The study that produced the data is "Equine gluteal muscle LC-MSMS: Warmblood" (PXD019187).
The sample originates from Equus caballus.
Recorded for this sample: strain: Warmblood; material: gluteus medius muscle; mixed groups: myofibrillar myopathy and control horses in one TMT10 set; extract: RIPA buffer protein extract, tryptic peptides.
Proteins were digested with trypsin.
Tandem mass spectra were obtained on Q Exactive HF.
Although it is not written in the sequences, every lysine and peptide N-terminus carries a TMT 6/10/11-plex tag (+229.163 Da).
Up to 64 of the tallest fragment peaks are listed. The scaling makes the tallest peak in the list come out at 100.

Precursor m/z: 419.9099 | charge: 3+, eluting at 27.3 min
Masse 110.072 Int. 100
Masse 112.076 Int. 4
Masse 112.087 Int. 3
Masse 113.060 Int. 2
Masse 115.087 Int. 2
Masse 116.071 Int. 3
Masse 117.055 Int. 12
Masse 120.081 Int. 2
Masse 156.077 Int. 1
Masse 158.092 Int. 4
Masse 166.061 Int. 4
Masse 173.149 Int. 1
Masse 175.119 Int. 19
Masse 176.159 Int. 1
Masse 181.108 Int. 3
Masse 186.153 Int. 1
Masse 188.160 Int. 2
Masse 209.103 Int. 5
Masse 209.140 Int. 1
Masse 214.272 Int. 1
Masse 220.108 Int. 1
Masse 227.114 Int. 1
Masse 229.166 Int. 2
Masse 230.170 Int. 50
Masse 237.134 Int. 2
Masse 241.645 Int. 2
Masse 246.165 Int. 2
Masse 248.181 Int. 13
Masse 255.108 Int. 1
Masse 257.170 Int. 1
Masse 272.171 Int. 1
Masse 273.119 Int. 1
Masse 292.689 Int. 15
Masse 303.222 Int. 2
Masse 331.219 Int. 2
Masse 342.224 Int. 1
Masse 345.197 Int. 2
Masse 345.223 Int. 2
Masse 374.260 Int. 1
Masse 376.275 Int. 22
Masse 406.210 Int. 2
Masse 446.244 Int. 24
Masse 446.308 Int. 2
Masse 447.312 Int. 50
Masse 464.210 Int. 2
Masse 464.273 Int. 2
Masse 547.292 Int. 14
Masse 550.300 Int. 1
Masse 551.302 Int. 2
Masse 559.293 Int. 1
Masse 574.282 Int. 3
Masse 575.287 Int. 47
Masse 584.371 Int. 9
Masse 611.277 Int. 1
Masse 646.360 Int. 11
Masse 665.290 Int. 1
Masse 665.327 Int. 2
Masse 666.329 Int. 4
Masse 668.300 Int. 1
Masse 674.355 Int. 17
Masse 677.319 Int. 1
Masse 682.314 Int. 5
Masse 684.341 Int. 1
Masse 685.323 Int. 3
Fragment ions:
| m/z | ion |
|---|---|
| 110.07 | immonium H |
| 447.31 | y2 |
| 230.17 | cleaved tag |
| 575.29 | b3 |
| 446.24 | b2 |
| 376.28 | y1 |
| 674.36 | b4 |
| 292.69 | y3^2+ |
| 547.29 | a3 |
| 646.36 | a4 |
| 584.37 | y3 |
| 209.10 | int(HA) |
| 181.11 | int(HA-CO) |
| 331.22 | b1 |
| 237.13 | int(VH) |
| 303.22 | a1 |
| 406.21 | b5^2+ |
| 209.14 | int(VH-CO) |
| 342.22 | y4^2+ |
Top hit: TDEVHAK, probability 99%
Molecular formula: C49[13C]8H94N12[15N]2O17
Calculated monoisotopic mass: 1256.7130 Da
Share of listed intensity explained: 75%
Bonds covered: 6 of 6
Protein match: ATP-dependent RNA helicase (DDX1, A0A5F5PUY6)
Location: 531-537
Organism: Equus caballus
Neutral mass: 1256.708 Da
Order not fixed by the main ion series: none